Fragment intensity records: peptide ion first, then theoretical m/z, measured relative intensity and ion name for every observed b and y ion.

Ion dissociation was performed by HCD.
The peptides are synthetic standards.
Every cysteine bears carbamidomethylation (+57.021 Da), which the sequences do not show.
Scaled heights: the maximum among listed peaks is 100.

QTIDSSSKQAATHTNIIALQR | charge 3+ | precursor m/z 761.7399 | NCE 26
175.119 -> 18 y1
230.114 -> 51 b2
343.198 -> 8 b3
487.299 -> 20 y4
533.312 -> 36 y9(2+)
545.257 -> 5 b5
583.836 -> 19 y10(2+)
600.383 -> 42 y5
654.873 -> 8 y12(2+)
678.331 -> 21 b13(2+)
713.467 -> 10 y6
718.902 -> 8 y13(2+)
728.855 -> 19 b14(2+)
826.466 -> 25 y15(2+)
827.510 -> 41 y7
842.418 -> 24 b16(2+)
869.982 -> 34 y16(2+)
913.498 -> 53 y17(2+)
928.557 -> 64 y8
971.011 -> 100 y18(2+)
1027.553 -> 92 y19(2+)
1065.616 -> 11 y9
1078.077 -> 9 y20(2+)

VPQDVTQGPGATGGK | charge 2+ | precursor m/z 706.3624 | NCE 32
147.113 -> 3 y1
197.128 -> 9 b2
204.134 -> 5 y2
261.156 -> 15 y3
325.187 -> 3 b3
362.203 -> 19 y4
433.241 -> 5 y5
437.225 -> 1 y10(2+)
440.214 -> 36 b4
490.262 -> 3 y6
539.282 -> 10 b5
587.315 -> 23 y7
608.302 -> 5 y13(2+)
640.330 -> 2 b6
644.336 -> 54 y8
656.828 -> 100 y14(2+)
768.389 -> 3 b7
772.395 -> 11 y9
825.410 -> 2 b8
873.442 -> 50 y10
972.511 -> 18 y11
979.484 -> 1 b10
1050.521 -> 1 b11
1087.538 -> 37 y12
1151.569 -> 1 b12
1215.596 -> 19 y13
1312.649 -> 4 y14

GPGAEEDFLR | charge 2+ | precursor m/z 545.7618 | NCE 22
155.081 -> 38 b2
175.119 -> 19 y1
212.103 -> 28 b3
283.140 -> 64 b4
288.203 -> 8 y2
412.183 -> 21 b5
435.271 -> 17 y3
517.251 -> 72 y9(2+)
550.298 -> 29 y4
656.252 -> 9 b7
679.341 -> 67 y5
808.384 -> 100 y6
879.421 -> 20 y7
936.442 -> 69 y8

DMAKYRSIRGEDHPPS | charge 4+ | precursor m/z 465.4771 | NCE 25
106.050 -> 5 y1
203.103 -> 25 y2
247.075 -> 7 b2
300.155 -> 98 y3
383.189 -> 1 b6(2+)
436.556 -> 2 b11(3+)
437.214 -> 11 y4
471.901 -> 5 y12(3+)
474.898 -> 50 b12(3+)
514.599 -> 12 y13(3+)
520.584 -> 92 b13(3+)
538.278 -> 100 y14(3+)
547.765 -> 1 y10(2+)
552.935 -> 3 b14(3+)
581.958 -> 6 y15(3+)
585.286 -> 7 b15(3+)
654.330 -> 4 b11(2+)
711.843 -> 39 b12(2+)
780.373 -> 9 b13(2+)

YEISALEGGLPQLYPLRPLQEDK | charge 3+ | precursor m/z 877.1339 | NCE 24
147.113 -> 2 y1
262.140 -> 5 y2
293.113 -> 100 b2
391.182 -> 2 y3
406.197 -> 25 b3
493.229 -> 9 b4
519.241 -> 4 y4
548.311 -> 10 y9(2+)
564.266 -> 24 b5
629.843 -> 5 y10(2+)
632.325 -> 3 y5
677.350 -> 14 b6
686.385 -> 2 y11(2+)
729.378 -> 6 y6
798.941 -> 60 y13(2+)
806.393 -> 9 b7
855.483 -> 8 y14(2+)
863.415 -> 3 b8
883.994 -> 23 y15(2+)
885.479 -> 4 y7
912.504 -> 100 y16(2+)
920.436 -> 3 b9
977.026 -> 82 y17(2+)
1033.568 -> 61 y18(2+)
1069.086 -> 28 y19(2+)
1095.616 -> 12 y9
1112.602 -> 57 y20(2+)
1130.573 -> 1 b11
1169.144 -> 21 y21(2+)
1233.666 -> 2 y22(2+)
1258.679 -> 5 y10
1371.763 -> 2 y11
1534.779 -> 1 b14
1596.874 -> 4 y13

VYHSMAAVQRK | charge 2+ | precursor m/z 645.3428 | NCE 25
147.113 -> 3 y1
400.198 -> 26 b3
487.230 -> 9 b4
514.277 -> 100 y9(2+)
530.341 -> 7 y4
572.290 -> 13 b10(2+)
595.809 -> 20 y10(2+)
601.378 -> 10 y5
672.415 -> 12 y6
803.456 -> 9 y7
890.488 -> 34 y8
1027.547 -> 10 y9

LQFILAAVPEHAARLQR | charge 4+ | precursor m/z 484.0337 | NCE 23
175.119 -> 1 y1
215.138 -> 1 y5(3+)
242.150 -> 20 b2
359.869 -> 28 y9(3+)
389.218 -> 5 b3
392.891 -> 1 y10(3+)
426.252 -> 4 y7(2+)
440.249 -> 2 y12(3+)
477.944 -> 8 y13(3+)
502.302 -> 3 b4
515.639 -> 3 y14(3+)
539.299 -> 100 y9(2+)
564.662 -> 10 y15(3+)
588.833 -> 9 y10(2+)
615.386 -> 2 b5
624.352 -> 20 y11(2+)
659.871 -> 24 y12(2+)
686.424 -> 6 b6
716.413 -> 34 y13(2+)
757.461 -> 15 b7
772.955 -> 1 y14(2+)

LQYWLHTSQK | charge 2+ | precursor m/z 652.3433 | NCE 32
147.113 -> 12 y1
242.150 -> 100 b2
275.171 -> 5 y2
362.203 -> 16 y3
405.213 -> 20 b3
421.221 -> 4 b6(2+)
463.251 -> 28 y4
531.772 -> 15 y8(2+)
591.293 -> 7 b4
595.801 -> 7 y9(2+)
600.310 -> 58 y5
713.394 -> 42 y6
841.436 -> 5 b6
899.473 -> 51 y7
1062.537 -> 99 y8

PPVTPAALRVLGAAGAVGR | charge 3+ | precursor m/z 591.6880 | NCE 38
175.119 -> 14 y1
195.113 -> 7 b2
232.140 -> 2 y2
294.181 -> 7 b3
331.209 -> 1 y3
395.229 -> 6 b4
402.246 -> 1 y4
452.274 -> 2 b9(2+)
459.267 -> 5 y5
492.282 -> 2 b5
513.812 -> 2 y11(2+)
530.305 -> 4 y6
570.354 -> 4 y12(2+)
601.342 -> 3 y7
605.873 -> 6 y13(2+)
634.356 -> 1 b7
641.391 -> 10 y14(2+)
658.363 -> 11 y8
689.917 -> 100 y15(2+)
721.928 -> 1 b16(2+)
740.441 -> 59 y16(2+)
771.447 -> 5 y9
771.462 -> 5 b17(2+)
789.976 -> 35 y17(2+)
838.502 -> 74 y18(2+)
870.516 -> 6 y10

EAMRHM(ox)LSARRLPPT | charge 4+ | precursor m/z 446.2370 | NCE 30
120.066 -> 13 y1
201.087 -> 6 b2
217.118 -> 26 y2
313.147 -> 6 b5(2+)
314.171 -> 54 y3
370.232 -> 2 y6(2+)
405.751 -> 13 y7(2+)
432.240 -> 16 y11(3+)
449.267 -> 51 y8(2+)
452.564 -> 5 b11(3+)
484.273 -> 40 y12(3+)
490.259 -> 8 b12(3+)
505.809 -> 100 y9(2+)
522.610 -> 12 b13(3+)
527.954 -> 83 y13(3+)
551.633 -> 68 y14(3+)
554.961 -> 3 b14(3+)
579.327 -> 41 y10(2+)
647.856 -> 11 y11(2+)

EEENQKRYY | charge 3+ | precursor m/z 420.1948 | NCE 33
182.081 -> 34 y1
259.092 -> 6 b2
315.174 -> 9 y4(2+)
345.145 -> 17 y2
379.203 -> 14 y5(2+)
436.225 -> 40 y6(2+)
457.720 -> 4 b7(2+)
500.746 -> 30 y7(2+)
501.246 -> 100 y3
539.252 -> 15 b8(2+)
565.267 -> 11 y8(2+)
629.341 -> 73 y4
757.399 -> 28 y5
871.442 -> 12 y6

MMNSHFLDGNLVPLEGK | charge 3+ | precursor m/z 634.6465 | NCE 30
147.113 -> 1 y1
204.134 -> 8 y2
263.088 -> 3 b2
272.160 -> 10 y5(2+)
321.695 -> 1 y6(2+)
333.177 -> 13 y3
374.649 -> 1 b6(2+)
377.131 -> 1 b3
446.261 -> 6 y4
488.704 -> 2 b8(2+)
517.215 -> 1 b9(2+)
543.314 -> 100 y5
574.237 -> 9 b10(2+)
601.222 -> 4 b5
630.779 -> 5 b11(2+)
642.382 -> 18 y6
719.888 -> 1 y13(2+)
748.291 -> 6 b6
755.466 -> 4 y7
820.426 -> 1 y15(2+)
861.375 -> 5 b7
869.509 -> 1 y8
885.946 -> 1 y16(2+)
926.531 -> 1 y9
976.402 -> 5 b8
1033.423 -> 5 b9
1041.557 -> 1 y10
1147.466 -> 21 b10
1154.642 -> 1 y11
1260.550 -> 8 b11
1359.618 -> 1 b12